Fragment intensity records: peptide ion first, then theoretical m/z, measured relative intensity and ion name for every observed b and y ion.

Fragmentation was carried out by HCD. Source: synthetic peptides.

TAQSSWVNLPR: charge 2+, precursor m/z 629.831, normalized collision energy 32
173.092;25[b2] 175.119;13[y1] 272.172;54[y2]
301.151;11[b3] 385.256;15[y3] 388.183;4[b4]
499.299;47[y4] 598.367;51[y5] 784.446;45[y6]
871.478;53[y7] 958.510;100[y8] 987.489;1[b9]
1086.569;25[y9] 1157.606;1[y10]

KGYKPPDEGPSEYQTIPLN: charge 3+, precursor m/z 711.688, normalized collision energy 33
133.061;8[y1] 186.124;2[b2] 246.145;9[y2]
343.198;100[y3] 349.187;7[b3] 456.282;2[y4]
477.282;31[b4] 574.335;2[b5] 578.785;2[b11++]
643.307;19[b12++] 724.838;11[b13++] 786.414;4[b7]
788.868;11[b14++] 839.391;11[b15++] 895.933;6[b16++]
915.457;4[b8] 1285.606;2[b12] 1448.669;2[b13]

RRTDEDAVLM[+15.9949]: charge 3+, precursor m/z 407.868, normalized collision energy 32
166.053;40[y1] 265.146;17[b4++] 279.137;7[y2]
329.667;3[b5++] 387.180;100[b6++] 422.699;53[b7++]
472.233;27[b8++] 528.775;3[b9++] 529.284;3[b4]
773.354;3[b6] 844.391;7[b7] 943.459;2[b8]

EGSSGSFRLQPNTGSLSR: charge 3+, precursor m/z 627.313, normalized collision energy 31
175.119;12[y1] 187.071;10[b2] 262.151;4[y2]
274.103;4[b3] 375.235;4[y3] 416.220;28[y8++]
462.267;7[y4] 519.289;30[y5] 614.841;11[y11++]
620.336;34[y6] 688.376;25[y12++] 731.892;30[y13++]
734.379;21[y7] 760.402;71[y14++] 803.918;51[y15++]
831.432;100[y8] 847.434;37[y16++] 875.945;21[y17++]
921.442;4[b9] 959.490;3[y9] 1049.501;9[b10]
1072.575;3[y10]

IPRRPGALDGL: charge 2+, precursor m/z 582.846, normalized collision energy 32
132.102;3[y1] 189.123;2[y2] 304.150;2[y3]
431.275;2[b8++] 477.778;3[y9++] 488.788;100[b9++]
517.299;5[b10++] 526.304;49[y10++] 642.346;5[y7]
798.447;3[y8]

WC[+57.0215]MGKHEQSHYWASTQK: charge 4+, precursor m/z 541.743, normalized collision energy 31
147.113;51[y1] 275.171;10[y2] 347.117;20[b2]
376.219;16[y3] 442.219;12[y7++] 463.251;41[y4]
482.201;10[b11+++] 501.232;18[y12+++] 510.749;6[y8++]
529.221;8[b8++] 534.288;100[y5] 544.227;4[b12+++]
562.938;12[y14+++] 606.618;51[y15+++] 618.294;6[y10++]
641.266;24[b10++] 659.961;75[y16+++] 682.815;12[y11++]
720.367;88[y6] 722.798;27[b11++] 751.345;47[y12++]
843.903;22[y14++] 851.356;6[b13++] 883.431;35[y7]